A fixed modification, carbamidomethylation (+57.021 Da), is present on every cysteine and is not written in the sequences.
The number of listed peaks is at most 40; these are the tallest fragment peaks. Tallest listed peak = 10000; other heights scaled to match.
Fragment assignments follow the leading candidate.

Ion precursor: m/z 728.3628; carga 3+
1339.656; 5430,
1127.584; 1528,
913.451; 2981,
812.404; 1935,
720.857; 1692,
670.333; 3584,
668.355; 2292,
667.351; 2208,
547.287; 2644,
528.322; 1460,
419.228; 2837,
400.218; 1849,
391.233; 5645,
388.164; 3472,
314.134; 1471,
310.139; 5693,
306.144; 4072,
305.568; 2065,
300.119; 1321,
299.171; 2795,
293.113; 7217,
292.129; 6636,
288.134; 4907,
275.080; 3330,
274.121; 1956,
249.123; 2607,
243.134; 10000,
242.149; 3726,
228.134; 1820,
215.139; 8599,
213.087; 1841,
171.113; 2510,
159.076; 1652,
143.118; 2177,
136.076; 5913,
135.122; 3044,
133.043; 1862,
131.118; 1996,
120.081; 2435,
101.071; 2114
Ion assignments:
- 133.043: Imm-C(cam)
- 135.122: y1-H2O
- 136.076: Imm-Y
- 215.139: a2
- 243.134: b2
- 314.134: int(TPD)
- 388.164: int(ICN)
- 670.333: y11^2
- 720.857: y12^2
- 812.404: y6
- 913.451: y7
- 1127.584: y9
- 1339.656: y11
Matches:
1. LEICNLTPDTLTCDSYK(+6.02)K(+6.02) | probable, 90%
PTMs: a heavy SILAC label on K17 and a heavy SILAC label on K18 | Precursor error: -1.1 ppm | Observed mass: 2182.067 Da | Residues whose order the peaks leave open: L1-E2, I3-L6, P8-D9, T10-L11, C13-K18

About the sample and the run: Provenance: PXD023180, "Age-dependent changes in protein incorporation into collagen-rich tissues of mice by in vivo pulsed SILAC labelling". Sample source (organism): Mus musculus. Male mice were fed a heavy-lysine SILAC diet for 3-week pulses at different ages (weaning to 7 weeks, with or without a 3-week light chase; 12–15 weeks; 42–45 weeks). The study measured new protein incorporation into cartilage, bone, skin and plasma to follow proteome turnover during skeletal growth and ageing. Conditions of this sample: treatment: pulsed SILAC heavy lysine diet. Cleavage enzyme: trypsin. Precursors were fragmented using HCD.